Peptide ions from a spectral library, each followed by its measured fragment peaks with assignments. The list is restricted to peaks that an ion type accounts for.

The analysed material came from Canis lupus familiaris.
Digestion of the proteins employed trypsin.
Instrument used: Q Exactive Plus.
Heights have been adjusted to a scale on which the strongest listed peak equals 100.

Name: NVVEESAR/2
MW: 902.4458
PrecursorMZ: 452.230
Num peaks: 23
72.081 48 imm. V
87.056 5 a(1)
102.055 6 imm. E
112.087 5 imm. R-17
129.112 1 imm. R
159.076 1 internal-SA
171.149 3 internal-VV-28
175.119 26 y(1)
186.124 100 a(2)
199.144 1 internal-VV
201.123 4 internal-VE-28
214.118 27 b(2)
223.107 2 y(4)-17(2+)
229.119 3 internal-VE
246.156 2 y(2)
259.092 1 internal-EE
313.187 3 b(3)
333.188 11 y(3)
358.161 2 internal-VEE
462.230 14 y(4)
591.273 28 y(5)
690.341 58 y(6)
789.413 1 y(7)
Probability: 99%

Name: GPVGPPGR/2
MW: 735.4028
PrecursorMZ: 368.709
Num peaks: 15
70.066 88 imm. P
72.081 70 imm. V
112.087 9 imm. R-17
127.087 80 a(2)
155.081 100 b(2)
175.119 37 y(1)
213.626 5 y(4)(2+)
226.156 6 a(3)
232.141 12 y(2)
236.141 10 b(3)-18
254.149 5 b(3)
329.192 10 y(3)
426.246 20 y(4)
483.267 61 y(5)
582.336 24 y(6)
Probability: 99%

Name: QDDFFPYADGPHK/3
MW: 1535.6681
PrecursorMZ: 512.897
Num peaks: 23
110.072 15 imm. H
120.081 100 imm. F
129.102 12 y(1)-18
136.076 19 imm. Y
147.113 11 y(1)
155.082 3 internal-GP
227.066 5 b(2)-17
233.129 12 internal-PY-28
235.109 4 internal-YA
261.124 4 internal-PY
284.171 5 y(2)
292.141 3 internal-GPH
359.120 7 b(3)
381.225 4 y(3)
438.246 17 y(4)
488.177 8 b(4)-18
506.187 5 b(4)
553.273 7 y(5)
624.310 17 y(6)
635.242 6 b(5)-18
653.252 3 b(5)
787.373 12 y(7)
884.427 16 y(8)
Probability: 99%